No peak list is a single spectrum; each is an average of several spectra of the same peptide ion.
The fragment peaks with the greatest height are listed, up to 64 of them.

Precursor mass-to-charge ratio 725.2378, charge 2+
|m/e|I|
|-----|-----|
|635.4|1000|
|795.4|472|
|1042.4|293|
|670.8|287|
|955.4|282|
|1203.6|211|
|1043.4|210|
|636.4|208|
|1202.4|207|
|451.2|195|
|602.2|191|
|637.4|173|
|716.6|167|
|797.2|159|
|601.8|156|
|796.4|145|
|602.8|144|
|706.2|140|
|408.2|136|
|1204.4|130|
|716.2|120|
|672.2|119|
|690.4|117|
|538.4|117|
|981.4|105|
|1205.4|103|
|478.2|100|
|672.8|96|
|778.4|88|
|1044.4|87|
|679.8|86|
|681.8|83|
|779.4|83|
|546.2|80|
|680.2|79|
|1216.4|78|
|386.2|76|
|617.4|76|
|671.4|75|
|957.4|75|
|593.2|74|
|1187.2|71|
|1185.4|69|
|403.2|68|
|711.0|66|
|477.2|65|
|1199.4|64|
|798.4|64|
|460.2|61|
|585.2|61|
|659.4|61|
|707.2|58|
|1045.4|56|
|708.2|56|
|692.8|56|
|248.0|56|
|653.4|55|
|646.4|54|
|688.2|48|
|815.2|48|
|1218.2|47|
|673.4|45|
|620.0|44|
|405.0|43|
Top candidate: SC(cam)C(cam)SC(cam)C(cam)PSGC(cam)SK
P(correct): 0.99
Formula: C50H84N18O22S5
Matched intensity: 57%
Ions assigned: 248.0 is b(2), 408.2 is b(3), 451.2 is y(4), 477.2 is b(4)-H2O, 478.2 is y(8) 2+ or b(4)-NH3, 538.4 is y(5), 601.8 is y(10) 2+, 617.4 is y(6)-H2O, 635.4 is y(6), 636.4 is y(6) isotope, 672.8 is y(11)-H2O 2+, 681.8 is y(11) 2+, 716.6 is precursor-H2O 2+, 778.4 is y(7)-NH3, 795.4 is y(7), 796.4 is y(7) isotope, 797.2 is b(6)-H2O, 815.2 is b(6), 955.4 is y(8), 981.4 is b(8)-H2O, 1042.4 is y(9), 1043.4 is y(9) isotope, 1185.4 is y(10)-NH3, 1199.4 is b(10)-NH3, 1202.4 is y(10), 1216.4 is b(10)

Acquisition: Organism: Danio rerio. Frag. method: CID. Fragment tolerance: 0.5 m/z.